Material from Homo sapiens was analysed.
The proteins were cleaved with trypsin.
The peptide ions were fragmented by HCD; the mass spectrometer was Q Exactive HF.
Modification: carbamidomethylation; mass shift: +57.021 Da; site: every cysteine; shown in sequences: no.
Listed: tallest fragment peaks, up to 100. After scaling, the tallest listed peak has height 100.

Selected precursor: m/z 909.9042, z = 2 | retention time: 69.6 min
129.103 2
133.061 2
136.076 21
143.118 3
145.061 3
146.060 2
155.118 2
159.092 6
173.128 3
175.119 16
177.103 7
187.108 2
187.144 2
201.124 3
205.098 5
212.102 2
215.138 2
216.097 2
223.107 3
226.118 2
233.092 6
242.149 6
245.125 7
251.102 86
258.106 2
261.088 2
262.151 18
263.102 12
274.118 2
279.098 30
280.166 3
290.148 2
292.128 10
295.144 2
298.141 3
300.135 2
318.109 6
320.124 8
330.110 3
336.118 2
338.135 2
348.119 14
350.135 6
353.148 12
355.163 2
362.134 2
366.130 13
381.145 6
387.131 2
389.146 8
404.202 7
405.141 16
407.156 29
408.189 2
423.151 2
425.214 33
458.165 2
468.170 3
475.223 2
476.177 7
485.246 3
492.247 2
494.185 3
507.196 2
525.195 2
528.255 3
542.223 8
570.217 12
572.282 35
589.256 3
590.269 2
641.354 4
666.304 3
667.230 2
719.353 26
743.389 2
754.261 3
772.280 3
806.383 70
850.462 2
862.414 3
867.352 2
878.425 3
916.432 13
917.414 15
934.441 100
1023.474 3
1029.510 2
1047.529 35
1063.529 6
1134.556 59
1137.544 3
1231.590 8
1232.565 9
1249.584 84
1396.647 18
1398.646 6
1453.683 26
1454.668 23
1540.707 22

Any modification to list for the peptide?
No modification to report.

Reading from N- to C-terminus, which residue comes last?
The residue is arginine (R).

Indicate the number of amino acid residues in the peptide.
The peptide has 15 residues.

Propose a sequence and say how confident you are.
DYSGFDSIQSFFYSR
Match probability: 99%

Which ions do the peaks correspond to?
imm(Y) = 136.076, int SG = 145.061, int SI-CO = 173.128, y1 = 175.119, int GF-CO = 177.103, int SI = 201.124, int GF = 205.098, int QS = 216.097, int IQ = 242.149, y2-NH3 = 245.125, a2 = 251.102, b2-H2O = 261.088, y2 = 262.151, int FD = 263.102, int SGF-H2O = 274.118, b2 = 279.098, int SGF = 292.128, int FF = 295.144, int GFD = 320.124, a3 = 338.135, b3-H2O = 348.119, int FDS = 350.135, b3 = 366.130, b4-H2O = 405.141, int SGFD = 407.156, y3-NH3 = 408.189, b4 = 423.151, y3 = 425.214, a5 = 542.223, b5 = 570.217, y4 = 572.282, b6-H2O = 667.230, y5 = 719.353, b7-H2O = 754.261, b7 = 772.280, y6 = 806.383, b8-H2O = 867.352, y7-H2O = 916.432, y7-NH3 = 917.414, y7 = 934.441, y8-H2O = 1029.510, y8 = 1047.529, y9 = 1134.556, y10-NH3 = 1232.565, y10 = 1249.584, y11 = 1396.647, y12 = 1453.683, y13 = 1540.707

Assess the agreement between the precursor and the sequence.
Referenced to the computed m/z of 909.9021, the error is +2.3 ppm.

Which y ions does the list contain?
y1, y2, y3, y4, y5, y6, y7, y8, y9, y10, y11, y12 and y13.

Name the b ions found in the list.
b2, b3, b4, b5 and b7.

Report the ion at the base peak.
The peak at m/z 934.441 is y7: the last 7 residues (QSFFYSR), charge 1+.